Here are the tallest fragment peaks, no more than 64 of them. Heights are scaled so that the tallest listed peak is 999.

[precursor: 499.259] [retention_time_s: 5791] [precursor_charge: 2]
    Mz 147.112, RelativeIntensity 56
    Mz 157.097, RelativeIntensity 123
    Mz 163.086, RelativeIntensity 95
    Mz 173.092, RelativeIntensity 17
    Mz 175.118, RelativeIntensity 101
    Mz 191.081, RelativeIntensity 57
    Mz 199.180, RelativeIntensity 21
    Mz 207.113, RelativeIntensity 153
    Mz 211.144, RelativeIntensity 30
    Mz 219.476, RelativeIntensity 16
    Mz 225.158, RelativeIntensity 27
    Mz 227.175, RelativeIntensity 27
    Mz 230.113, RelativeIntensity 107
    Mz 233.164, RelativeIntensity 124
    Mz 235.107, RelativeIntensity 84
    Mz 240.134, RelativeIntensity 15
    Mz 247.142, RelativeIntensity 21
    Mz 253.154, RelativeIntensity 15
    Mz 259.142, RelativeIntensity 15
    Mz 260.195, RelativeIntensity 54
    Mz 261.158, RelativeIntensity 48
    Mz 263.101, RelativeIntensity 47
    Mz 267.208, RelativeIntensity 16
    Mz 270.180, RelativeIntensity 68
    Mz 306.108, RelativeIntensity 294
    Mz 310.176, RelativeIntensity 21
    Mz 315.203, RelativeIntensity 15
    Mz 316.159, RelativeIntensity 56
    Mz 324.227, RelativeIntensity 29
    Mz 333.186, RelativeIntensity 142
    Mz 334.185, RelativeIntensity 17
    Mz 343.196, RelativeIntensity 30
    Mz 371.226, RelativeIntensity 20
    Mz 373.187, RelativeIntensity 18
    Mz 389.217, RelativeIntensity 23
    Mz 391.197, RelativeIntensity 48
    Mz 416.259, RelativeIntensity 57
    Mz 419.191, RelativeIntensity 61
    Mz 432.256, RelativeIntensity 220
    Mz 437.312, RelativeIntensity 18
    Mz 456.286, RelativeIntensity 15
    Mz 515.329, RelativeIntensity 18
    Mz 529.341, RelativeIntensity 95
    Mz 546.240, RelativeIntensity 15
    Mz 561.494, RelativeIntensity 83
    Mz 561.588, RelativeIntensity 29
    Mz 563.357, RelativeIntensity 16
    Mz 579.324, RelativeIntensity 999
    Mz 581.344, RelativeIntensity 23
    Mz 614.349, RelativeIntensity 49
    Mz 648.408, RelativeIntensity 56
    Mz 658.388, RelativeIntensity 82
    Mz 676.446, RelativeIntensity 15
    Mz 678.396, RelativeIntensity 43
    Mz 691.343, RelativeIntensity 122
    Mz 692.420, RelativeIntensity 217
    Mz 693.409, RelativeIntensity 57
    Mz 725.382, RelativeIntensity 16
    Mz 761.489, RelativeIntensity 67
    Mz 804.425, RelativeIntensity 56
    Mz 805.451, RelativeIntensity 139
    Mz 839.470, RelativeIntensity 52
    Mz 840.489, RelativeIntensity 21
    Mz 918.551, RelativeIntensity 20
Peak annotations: 579.324 y5, 306.108 b2, 432.256 y4, 333.186 y3, 233.164 int FI-CO, 175.118 y1, 419.191 b3, 316.159 y3-NH3, 839.470 y7, 261.158 int FI, 391.197 a3, 247.142 int FV
Top hit: [Carbamyl]-DFIFVSAR - 99%
PTMs: carbamylation on the N-terminus
Elemental formula: C46H68N12O13
From protein: Phosphatidylinositol 3,4,5-trisphosphate 5-phosphatase 2 (INPPL1, O15357)
Species: Homo sapiens
Observed mass: 996.503 Da

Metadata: The sample was prepared from Homo sapiens. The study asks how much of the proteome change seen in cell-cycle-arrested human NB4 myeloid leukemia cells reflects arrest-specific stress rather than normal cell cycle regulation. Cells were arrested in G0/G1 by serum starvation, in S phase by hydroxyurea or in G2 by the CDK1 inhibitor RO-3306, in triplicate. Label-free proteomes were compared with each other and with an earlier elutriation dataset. The sample: strain: NB4; material: cells; medium: RPMI-1640; method: label-free nanoLC-MS/MS, Q Exactive, Top10 HCD. Proteins were digested with trypsin. Precursor fragmentation: HCD.